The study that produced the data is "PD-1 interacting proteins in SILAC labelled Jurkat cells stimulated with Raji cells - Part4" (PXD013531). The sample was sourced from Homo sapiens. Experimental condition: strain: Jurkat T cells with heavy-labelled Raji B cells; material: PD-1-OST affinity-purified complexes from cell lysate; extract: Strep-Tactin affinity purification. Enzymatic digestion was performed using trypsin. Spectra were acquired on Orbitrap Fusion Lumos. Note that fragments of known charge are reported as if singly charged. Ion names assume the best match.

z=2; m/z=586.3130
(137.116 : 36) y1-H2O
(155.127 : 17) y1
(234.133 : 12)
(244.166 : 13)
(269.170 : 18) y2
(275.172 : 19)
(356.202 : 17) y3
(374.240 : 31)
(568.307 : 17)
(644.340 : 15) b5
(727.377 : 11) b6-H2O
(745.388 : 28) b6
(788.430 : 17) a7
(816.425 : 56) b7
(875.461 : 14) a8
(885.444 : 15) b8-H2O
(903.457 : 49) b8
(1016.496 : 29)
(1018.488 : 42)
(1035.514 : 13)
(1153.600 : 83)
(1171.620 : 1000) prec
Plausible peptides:
  R(+10)LSYNTASNK(+8), 90%
Theoretical neutral mass: 1170.6112 Da
Matched intensity: 83%
Bonds covered: 5 of 9
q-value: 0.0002
From protein: Large ribosomal subunit protein eL34 (RPL34, P49207)
Neutral mass: 1170.611 Da
Stretches of unproven order: R1-N5